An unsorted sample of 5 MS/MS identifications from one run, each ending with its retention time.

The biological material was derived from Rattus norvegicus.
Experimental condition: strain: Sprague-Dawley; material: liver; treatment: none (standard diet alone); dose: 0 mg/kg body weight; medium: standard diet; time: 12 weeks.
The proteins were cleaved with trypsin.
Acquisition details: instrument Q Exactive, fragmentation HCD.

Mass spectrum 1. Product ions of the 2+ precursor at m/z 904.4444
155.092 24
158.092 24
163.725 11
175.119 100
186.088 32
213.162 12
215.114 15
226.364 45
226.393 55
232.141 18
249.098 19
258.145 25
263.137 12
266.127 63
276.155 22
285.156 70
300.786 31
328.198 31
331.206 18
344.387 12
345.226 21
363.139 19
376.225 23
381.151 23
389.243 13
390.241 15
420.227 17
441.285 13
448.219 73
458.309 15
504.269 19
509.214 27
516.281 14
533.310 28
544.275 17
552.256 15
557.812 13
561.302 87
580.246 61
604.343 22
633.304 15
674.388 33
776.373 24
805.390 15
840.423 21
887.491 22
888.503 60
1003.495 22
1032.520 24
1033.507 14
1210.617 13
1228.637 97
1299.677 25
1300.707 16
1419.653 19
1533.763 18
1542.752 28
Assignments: y2 276.155, y3 389.243, y4 504.269, y5 633.304, y7 805.390, y10 1032.520, y12 1228.637, y13 1299.677, y15 1542.752, b2 266.127, b3 381.151, b4 509.214, b5 580.246, b7 776.373, b10 1003.495, b14 1419.653, y2-H2O 258.145, y12-H2O 1210.617, b2-NH3 249.098, b3-H2O 363.139, a5 552.256
Proposed peptides:
1) HQDQAPVGGLTAEDIEK - almost certain
Elution time: 71.8 minutes

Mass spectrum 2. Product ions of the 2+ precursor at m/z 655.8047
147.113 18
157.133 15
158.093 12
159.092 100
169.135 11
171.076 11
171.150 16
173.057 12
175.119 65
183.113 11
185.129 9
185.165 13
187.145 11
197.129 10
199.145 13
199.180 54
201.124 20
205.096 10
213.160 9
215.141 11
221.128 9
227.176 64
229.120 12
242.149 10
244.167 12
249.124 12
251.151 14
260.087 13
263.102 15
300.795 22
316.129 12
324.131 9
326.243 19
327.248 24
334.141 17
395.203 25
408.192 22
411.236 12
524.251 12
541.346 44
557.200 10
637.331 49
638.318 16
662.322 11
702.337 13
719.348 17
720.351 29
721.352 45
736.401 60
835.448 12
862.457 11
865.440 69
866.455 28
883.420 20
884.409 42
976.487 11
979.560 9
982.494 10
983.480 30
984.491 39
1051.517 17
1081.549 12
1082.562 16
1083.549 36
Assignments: y1 175.119, y3 395.203, y4 524.251, y5 637.331, y6 736.401, y7 865.440, y8 1051.517, b2 173.057, b3 260.087, y1-NH3 158.093, b5-H2O 557.200, immonium W 159.092
Proposed peptides:
1) DGSWEVIEGYR - almost certain
Elution time: 98.0 minutes

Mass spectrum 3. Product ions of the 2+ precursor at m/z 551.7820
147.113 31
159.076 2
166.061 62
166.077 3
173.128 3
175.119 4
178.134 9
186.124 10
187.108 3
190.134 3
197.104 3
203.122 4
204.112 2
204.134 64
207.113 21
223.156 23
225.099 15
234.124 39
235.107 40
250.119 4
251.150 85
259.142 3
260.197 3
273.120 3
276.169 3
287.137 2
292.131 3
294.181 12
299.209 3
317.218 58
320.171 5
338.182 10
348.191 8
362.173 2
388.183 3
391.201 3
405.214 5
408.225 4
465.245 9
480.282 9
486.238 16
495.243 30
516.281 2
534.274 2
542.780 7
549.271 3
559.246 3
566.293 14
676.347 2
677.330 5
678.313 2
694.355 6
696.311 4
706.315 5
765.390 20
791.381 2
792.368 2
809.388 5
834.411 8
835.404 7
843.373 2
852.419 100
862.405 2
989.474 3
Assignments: y1 147.113, y2 294.181, y3 408.225, y4 465.245, y5 566.293, y6 694.355, y7 765.390, y8 852.419, y9 989.474, y9++ 495.243, b2 251.150, b3 338.182, b8 809.388, y2-H2O 276.169, y5-NH3 549.271, y6-H2O 676.347, y8-H2O 834.411, y9-H2O++ 486.238, b3-H2O 320.171, b7-H2O 677.330, b7-NH3 678.313, b8-H2O 791.381, b8-NH3 792.368, a2 223.156, precursor-H2O++ 542.780, int SA 159.076, int HS-CO 197.104, int HS 225.099, int TGN 273.120, int SAQ 287.137, int SAQT 388.183
Proposed peptides:
1) IHSAQTGNFK - highly likely
Elution time: 50.4 minutes

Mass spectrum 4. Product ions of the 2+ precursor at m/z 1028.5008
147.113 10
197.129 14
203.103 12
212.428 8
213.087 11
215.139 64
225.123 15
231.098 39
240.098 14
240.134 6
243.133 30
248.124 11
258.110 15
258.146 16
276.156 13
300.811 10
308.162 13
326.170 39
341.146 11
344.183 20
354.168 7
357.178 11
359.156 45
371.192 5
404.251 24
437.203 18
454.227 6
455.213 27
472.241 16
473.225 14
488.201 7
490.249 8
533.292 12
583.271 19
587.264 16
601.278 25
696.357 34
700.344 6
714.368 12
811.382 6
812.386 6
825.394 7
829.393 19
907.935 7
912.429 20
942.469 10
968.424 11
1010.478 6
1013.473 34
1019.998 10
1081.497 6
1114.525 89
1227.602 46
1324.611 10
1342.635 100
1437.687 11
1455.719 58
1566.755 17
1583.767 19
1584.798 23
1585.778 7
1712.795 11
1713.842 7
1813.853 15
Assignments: y1 147.113, y2 276.156, y3 404.251, y4 533.292, y5 696.357, y6 825.394, y7 912.429, y8 1013.473, y9 1114.525, y10 1227.602, y11 1342.635, y12 1455.719, y13 1583.767, y14 1712.795, y15 1813.853, b2 243.133, b3 344.183, b4 473.225, b5 601.278, b6 714.368, b7 829.393, b8 942.469, y2-H2O 258.146, y11-H2O 1324.611, y12-H2O 1437.687, y13-NH3 1566.755, b2-H2O 225.123, b3-H2O 326.170, b4-H2O 455.213, b5-H2O 583.271, b7-H2O 811.382, a2 215.139, precursor-NH3++ 1019.998, int TT 203.103, int TE-H2O 213.087, int TE 231.098, int EQ-H2O 240.098, int EQ 258.110, int TEQ-H2O 341.146, int QLD 357.178, int TEQ 359.156, int EQL 371.192, int ITEQ 472.241, b7-H2O M+1 812.386
Proposed peptides:
1) EITEQLDITTSEYEKEK - almost certain
Elution time: 96.1 minutes

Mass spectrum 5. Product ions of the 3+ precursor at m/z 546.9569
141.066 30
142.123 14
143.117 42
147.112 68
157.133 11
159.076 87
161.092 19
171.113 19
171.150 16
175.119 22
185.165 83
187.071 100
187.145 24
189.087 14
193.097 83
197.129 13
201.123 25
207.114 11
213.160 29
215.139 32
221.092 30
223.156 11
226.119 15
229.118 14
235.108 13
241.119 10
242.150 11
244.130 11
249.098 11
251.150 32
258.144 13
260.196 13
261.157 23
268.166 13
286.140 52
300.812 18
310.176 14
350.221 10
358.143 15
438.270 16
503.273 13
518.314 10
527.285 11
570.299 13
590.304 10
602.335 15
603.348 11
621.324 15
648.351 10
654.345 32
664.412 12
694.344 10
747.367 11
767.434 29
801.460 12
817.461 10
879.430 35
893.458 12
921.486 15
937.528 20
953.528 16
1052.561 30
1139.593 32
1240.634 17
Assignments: y1 147.112, y2 310.176, y3 438.270, y5 654.345, y6 767.434, y8 937.528, y9 1052.561, y10 1139.593, y10++ 570.299, y11 1240.634, b2 187.071, b3 286.140, a2 159.076, a3 258.144
Proposed peptides:
1) DAVITSN[Deamidated]GLLTDKYK - almost certain
Elution time: 87.2 minutes